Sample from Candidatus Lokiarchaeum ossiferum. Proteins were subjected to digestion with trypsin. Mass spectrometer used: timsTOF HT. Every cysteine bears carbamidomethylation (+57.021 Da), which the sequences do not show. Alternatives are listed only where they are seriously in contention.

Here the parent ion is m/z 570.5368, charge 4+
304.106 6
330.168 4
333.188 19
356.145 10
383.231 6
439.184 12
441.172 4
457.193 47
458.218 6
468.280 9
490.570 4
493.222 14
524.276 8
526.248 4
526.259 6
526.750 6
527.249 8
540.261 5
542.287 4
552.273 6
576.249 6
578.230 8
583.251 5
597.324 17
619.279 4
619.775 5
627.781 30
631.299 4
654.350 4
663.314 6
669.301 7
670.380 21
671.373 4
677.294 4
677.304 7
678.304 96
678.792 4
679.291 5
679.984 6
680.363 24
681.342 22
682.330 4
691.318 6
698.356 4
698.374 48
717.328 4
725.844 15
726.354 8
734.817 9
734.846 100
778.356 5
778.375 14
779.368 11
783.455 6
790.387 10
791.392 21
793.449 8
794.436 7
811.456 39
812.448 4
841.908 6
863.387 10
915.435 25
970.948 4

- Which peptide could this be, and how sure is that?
  KIPEETILTDSHHVWCWK, confident

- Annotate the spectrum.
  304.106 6 ?
330.168 4 int LTD
333.188 19 y2
356.145 10 int PEE
383.231 6 ?
439.184 12 ?
441.172 4 int TDSH
457.193 47 int PEET
458.218 6 y6²⁺
468.280 9 b4
490.570 4 ?
493.222 14 y3
524.276 8 ?
526.248 4 ?
526.259 6 ?
526.750 6 y7²⁺
527.249 8 y7²⁺ M+1
540.261 5 ?
542.287 4 ?
552.273 6 ?
576.249 6 ?
578.230 8 ?
583.251 5 ?
597.324 17 b5
619.279 4 ?
619.775 5 ?
627.781 30 y9²⁺
631.299 4 ?
654.350 4 ?
663.314 6 ?
669.301 7 y10-H2O²⁺
670.380 21 a6
671.373 4 ?
677.294 4 ?
677.304 7 ?
678.304 96 y10²⁺
678.792 4 ?
679.291 5 y4
679.984 6 y16³⁺
680.363 24 b6-H2O
681.342 22 b6-NH3
682.330 4 ?
691.318 6 ?
698.356 4 ?
698.374 48 b6
717.328 4 ?
725.844 15 y11-H2O²⁺
726.354 8 ?
734.817 9 ?
734.846 100 y11²⁺
778.356 5 ?
778.375 14 y5
779.368 11 ?
783.455 6 ?
790.387 10 ?
791.392 21 y12²⁺
793.449 8 b7-H2O
794.436 7 b7-NH3
811.456 39 b7
812.448 4 ?
841.908 6 y13²⁺
863.387 10 ?
915.435 25 y6
970.948 4 y15²⁺

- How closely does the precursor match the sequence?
  Against the calculated m/z of 570.5374, the error is -1.0 ppm.